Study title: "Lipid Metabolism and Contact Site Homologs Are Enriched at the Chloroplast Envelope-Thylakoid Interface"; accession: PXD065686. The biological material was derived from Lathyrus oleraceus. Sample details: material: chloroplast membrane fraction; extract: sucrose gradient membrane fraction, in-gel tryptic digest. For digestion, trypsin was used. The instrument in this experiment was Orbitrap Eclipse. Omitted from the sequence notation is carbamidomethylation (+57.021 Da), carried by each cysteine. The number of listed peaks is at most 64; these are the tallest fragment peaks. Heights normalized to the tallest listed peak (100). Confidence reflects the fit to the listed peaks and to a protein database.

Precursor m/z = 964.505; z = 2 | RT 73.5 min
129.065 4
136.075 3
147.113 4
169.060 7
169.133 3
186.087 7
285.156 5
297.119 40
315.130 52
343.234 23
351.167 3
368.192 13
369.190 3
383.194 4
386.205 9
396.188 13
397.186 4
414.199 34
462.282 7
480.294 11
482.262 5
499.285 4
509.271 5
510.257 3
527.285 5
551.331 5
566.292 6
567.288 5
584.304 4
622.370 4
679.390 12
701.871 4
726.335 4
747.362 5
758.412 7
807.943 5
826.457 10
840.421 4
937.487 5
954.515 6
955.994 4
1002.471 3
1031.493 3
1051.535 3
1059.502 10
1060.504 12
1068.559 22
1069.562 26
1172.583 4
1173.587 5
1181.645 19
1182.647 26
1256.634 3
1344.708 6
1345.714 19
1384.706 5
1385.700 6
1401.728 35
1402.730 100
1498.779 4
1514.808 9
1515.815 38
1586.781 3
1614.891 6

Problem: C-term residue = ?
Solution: Lysine, written K.

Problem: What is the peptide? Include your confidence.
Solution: EGQVIGYLNQFGAAHPVK (confidence 0.99)

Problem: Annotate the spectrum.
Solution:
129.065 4 int GA
136.075 3 imm Y
147.113 4 y1
169.060 7 b2-H2O
169.133 3 unknown
186.087 7 int GQ
285.156 5 int GQV
297.119 40 b3-H2O
315.130 52 b3
343.234 23 y3
351.167 3 unknown
368.192 13 unknown
369.190 3 unknown
383.194 4 unknown
386.205 9 a4
396.188 13 b4-H2O
397.186 4 unknown
414.199 34 b4
462.282 7 y4-H2O
480.294 11 y4
482.262 5 unknown
499.285 4 a5
509.271 5 b5-H2O
510.257 3 b5-NH3
527.285 5 b5
551.331 5 y5
566.292 6 b6-H2O
567.288 5 unknown
584.304 4 b6
622.370 4 y6
679.390 12 y7
701.871 4 unknown
726.335 4 unknown
747.362 5 b7
758.412 7 unknown
807.943 5 unknown
826.457 10 y8
840.421 4 unknown
937.487 5 y9-NH3
954.515 6 y9
955.994 4 prec-NH3^2+
1002.471 3 unknown
1031.493 3 unknown
1051.535 3 y10-NH3
1059.502 10 unknown
1060.504 12 unknown
1068.559 22 y10
1069.562 26 y10 iso1
1172.583 4 unknown
1173.587 5 unknown
1181.645 19 y11
1182.647 26 y11 iso1
1256.634 3 unknown
1344.708 6 y12
1345.714 19 unknown
1384.706 5 y13-NH3
1385.700 6 y13-NH3 iso1
1401.728 35 y13
1402.730 100 unknown
1498.779 4 unknown
1514.808 9 y14
1515.815 38 unknown
1586.781 3 unknown
1614.891 6 unknown

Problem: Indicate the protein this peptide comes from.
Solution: Lipoyl-binding domain-containing protein (KIW84_053832, A0A9D5ADS7, Pisum sativum), residues 248 to 265 (not unique: other genes encoding it, 1).

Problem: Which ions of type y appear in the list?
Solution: y1, y3, y4, y5, y6, y7, y8, y9, y10, y11, y12, y13 and y14.

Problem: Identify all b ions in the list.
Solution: b3, b4, b5, b6 and b7.